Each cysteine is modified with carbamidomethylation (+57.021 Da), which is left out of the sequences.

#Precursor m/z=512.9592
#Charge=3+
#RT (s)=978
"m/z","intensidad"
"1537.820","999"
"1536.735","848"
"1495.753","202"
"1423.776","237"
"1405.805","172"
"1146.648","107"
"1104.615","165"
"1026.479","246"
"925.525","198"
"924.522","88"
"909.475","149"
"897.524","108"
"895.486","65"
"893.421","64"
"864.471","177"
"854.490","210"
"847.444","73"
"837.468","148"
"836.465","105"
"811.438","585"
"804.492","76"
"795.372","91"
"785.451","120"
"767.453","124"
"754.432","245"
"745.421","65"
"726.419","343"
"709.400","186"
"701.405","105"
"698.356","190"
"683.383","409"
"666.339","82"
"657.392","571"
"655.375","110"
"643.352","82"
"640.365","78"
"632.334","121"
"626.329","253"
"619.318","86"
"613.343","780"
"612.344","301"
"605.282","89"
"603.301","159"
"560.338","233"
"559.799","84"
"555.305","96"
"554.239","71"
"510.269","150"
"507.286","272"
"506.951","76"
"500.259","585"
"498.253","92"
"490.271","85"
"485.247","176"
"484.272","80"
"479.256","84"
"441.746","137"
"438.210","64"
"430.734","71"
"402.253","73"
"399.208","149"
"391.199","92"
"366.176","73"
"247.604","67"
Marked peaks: {"y_3": 399.208, "y_4": 500.259, "y_5": 613.343, "y_6": 726.419, "y_7": 854.490, "y_8": 925.525, "y_11^2": 655.375, "y_12": 1423.776, "b_5": 612.344, "b_6": 683.383, "b_7": 811.438, "b_8": 924.522, "y_6-NH3": 709.400, "y_7-H2O": 836.465, "y_7-NH3": 837.468, "prec-H2O^3": 506.951, "prec-NH3^3": 507.286}
Hits:
* INRDIAQLLTHSR - 0.99
Formula: C65H113N23O20; Intensity explained: 39%; Bond coverage: 8 of 12; Organism: Mus musculus; Observed mass: 1535.856 Da; Order taken from the database: R3-I5, H11-R13
Apparently also in the isolation window: HLDFLKQPLATQK, 3+, precursor 513.63. Ions: b_3 366.176, y_5 560.338, b_5 626.329, y_6 657.392, y_7 785.451

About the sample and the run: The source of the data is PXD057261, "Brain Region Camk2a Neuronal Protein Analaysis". Sample source (organism): Mus musculus. The sample: extract: BONCAT-labelled protein enrichment (DBCO beads). The peptides come from proteins digested with trypsin. The spectra were recorded on timsTOF Pro.